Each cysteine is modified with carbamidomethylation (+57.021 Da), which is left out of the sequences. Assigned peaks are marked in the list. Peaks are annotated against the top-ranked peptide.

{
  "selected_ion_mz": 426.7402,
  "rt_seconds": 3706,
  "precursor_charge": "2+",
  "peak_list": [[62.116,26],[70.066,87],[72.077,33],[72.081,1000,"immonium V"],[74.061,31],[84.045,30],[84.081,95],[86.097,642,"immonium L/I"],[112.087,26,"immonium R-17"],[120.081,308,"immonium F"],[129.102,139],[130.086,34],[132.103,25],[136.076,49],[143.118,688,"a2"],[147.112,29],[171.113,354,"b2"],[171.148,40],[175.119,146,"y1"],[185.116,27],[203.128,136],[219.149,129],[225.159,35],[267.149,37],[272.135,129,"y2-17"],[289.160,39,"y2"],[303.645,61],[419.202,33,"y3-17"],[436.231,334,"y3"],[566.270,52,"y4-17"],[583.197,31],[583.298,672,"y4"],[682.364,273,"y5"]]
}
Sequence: GLVFFNR
Certainty: confident
Modifications: none
Formula: C41H61N11O9
Precursor error: +0.6 ppm
Intensity explained: 81%
Backbone bonds with an ion: 5 of 6
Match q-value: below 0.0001
Organism: Streptococcus mutans
Residues whose order the peaks leave open: G1-L2

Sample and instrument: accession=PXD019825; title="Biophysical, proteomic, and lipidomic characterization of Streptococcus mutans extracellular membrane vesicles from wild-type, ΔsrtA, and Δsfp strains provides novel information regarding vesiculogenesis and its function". Species sampled: Streptococcus mutans serotype C. The protease here was trypsin. What were the spectra measured on? Q Exactive HF.